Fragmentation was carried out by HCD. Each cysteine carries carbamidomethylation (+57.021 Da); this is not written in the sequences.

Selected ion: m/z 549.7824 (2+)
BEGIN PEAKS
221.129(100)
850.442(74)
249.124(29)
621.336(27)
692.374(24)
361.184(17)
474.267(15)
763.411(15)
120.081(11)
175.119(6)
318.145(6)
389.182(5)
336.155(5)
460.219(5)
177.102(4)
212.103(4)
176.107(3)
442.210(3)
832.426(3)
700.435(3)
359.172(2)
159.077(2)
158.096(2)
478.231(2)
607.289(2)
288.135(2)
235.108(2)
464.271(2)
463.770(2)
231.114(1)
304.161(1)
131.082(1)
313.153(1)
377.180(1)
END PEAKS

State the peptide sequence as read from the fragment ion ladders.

Since the precursor at m/z 549.7824 has charge 2+, its neutral mass is 1097.550 Da.

Beginning at water plus a proton (19.018), read the y ions from the C-terminus:
y1 175.119: +156.101 = R
y2 304.161: +129.042 = E
y3 361.184: +57.023 = G
y4 474.267: +113.083 = L/I
y5 621.336: +147.069 = F
y6 692.374: +71.038 = A
y7 763.411: +71.037 = A
y8 850.442: +87.031 = S
From the end of the y ladder to the whole peptide (MH+): 248.12 = tentatively F + T, order unknown

Starting from a proton (1.007), the b series reads from the N-terminus:
b2 249.124: +248.117 = tentatively F + T, order unknown
b3 336.155: +87.031 = S
b5 478.231: +142.076 = possibly A + A

Sequence with mass gaps: (248.117 Da)SAAFLGER. L = Leu or Ile.

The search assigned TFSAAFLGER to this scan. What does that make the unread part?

248.117 Da is TF, whose residues add up to 248.116.
Total: 1097.551 Da calculated, 1097.550 Da from the precursor.

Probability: 99%
Fragment annotation: 175.12 [y1]; 304.16 [y2]; 361.18 [y3]; 474.27 [y4]; 621.34 [y5]; 692.37 [y6]; 763.41 [y7]; 850.44 [y8]; 249.12 [b2]; 336.16 [b3]; 478.23 [b5]; 832.43 [y8-H2O]; 231.11 [b2-H2O]; 318.15 [b3-H2O]; 389.18 [b4-H2O]; 460.22 [b5-H2O]; 607.29 [b6-H2O]; 221.13 [a2]; 131.08 [internal SA-CO]; 159.08 [internal SA]; 235.11 [internal FS]; 377.18 [internal FSAA]; 120.08 [Imm-F]